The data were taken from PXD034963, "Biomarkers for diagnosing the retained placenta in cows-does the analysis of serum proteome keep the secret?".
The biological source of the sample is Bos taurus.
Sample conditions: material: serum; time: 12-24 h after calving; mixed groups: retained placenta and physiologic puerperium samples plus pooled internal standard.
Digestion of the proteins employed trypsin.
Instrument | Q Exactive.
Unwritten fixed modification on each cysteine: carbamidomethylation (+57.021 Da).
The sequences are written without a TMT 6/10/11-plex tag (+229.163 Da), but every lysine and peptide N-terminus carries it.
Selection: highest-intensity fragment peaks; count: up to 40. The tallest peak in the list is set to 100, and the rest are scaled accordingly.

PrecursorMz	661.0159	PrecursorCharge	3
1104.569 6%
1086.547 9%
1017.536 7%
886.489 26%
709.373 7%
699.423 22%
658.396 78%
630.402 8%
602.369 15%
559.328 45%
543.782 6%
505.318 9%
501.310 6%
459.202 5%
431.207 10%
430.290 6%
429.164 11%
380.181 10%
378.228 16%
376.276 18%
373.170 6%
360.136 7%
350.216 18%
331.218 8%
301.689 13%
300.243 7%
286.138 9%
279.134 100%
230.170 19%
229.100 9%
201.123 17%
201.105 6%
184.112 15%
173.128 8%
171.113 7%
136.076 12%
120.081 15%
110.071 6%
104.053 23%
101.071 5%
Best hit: TVEVPMMSIGDLVTPY
Estimated probability: 0.99
Lower-ranked matches: n/a
Modifications: only the fixed ones
Calculated mass: 1980.0151 Da
Matched intensity: 66%
Cleavages seen: 9 of 15
Source protein: Serpin A3-8 (SERPINA3-8, A6QPQ2)
Organism: Bos taurus
Precursor neutral mass: 1980.026 Da
Peaks accounted for: imm M = 104.05, imm Y = 136.08, int IG = 171.11, int SI-CO = 173.13, int PM-CO = 201.11, int SI = 201.12, int PM = 229.10, tag ion = 230.17, y(2) = 279.13, int IGD = 286.14, b(1) = 331.22, int SIGD = 373.17, y(3) = 380.18, b(2) = 430.29, b(3) = 559.33, a(4) = 630.40, b(4) = 658.40, b(6) = 886.49, b(7) = 1017.54, b(8)-H2O = 1086.55, b(8) = 1104.57